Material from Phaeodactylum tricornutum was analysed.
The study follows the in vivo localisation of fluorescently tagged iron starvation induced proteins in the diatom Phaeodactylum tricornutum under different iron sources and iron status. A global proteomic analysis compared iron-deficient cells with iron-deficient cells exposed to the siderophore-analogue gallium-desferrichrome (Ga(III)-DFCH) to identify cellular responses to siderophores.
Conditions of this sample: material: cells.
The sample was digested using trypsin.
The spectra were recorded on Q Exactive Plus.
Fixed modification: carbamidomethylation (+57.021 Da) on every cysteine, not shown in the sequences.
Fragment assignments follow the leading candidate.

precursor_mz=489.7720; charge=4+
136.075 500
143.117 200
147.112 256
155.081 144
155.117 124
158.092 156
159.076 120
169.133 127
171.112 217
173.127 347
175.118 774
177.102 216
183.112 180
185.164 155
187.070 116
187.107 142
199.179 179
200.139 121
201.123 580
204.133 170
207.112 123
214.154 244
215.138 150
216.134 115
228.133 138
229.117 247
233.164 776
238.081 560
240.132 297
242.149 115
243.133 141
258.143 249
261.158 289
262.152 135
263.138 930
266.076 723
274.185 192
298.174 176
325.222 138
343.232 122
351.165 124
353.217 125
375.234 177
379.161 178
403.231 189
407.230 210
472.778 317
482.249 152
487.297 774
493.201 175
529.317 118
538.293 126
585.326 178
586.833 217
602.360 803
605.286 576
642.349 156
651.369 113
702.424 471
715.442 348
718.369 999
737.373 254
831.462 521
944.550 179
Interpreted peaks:
mz,ion
175.118,y1 +R
487.297,y4 +PSK
702.424,y6 +SK
831.462,y7 +E
944.550,y8 +L
472.778,y8^2+
529.317,y9^2+ +L
353.217,y9^3+
586.833,y10^2+ +D
171.112,b2 +LG
258.143,b3 +S
585.326,b6 +IVD
158.092,y1-17
407.230,y7-18^2+
642.349,y11-17^2+
240.132,b3-18
143.117,a2
Sequences that fit:
* LGSIVDAQDLLESKPSKR | 0.90
Modified residues: none | Monoisotopic mass: 1955.0688 Da | Precursor error: -5.0 ppm | Bonds covered: 10 of 17 | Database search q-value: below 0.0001 | From protein: Uncharacterized protein (PHATRDRAFT_49779, B7GBV5) | Protein positions: 65-82 | Observed mass: 1955.059 Da | Order taken from the database: L1-G2, I4-D6, A7-Q8, S13-K14, P15-K17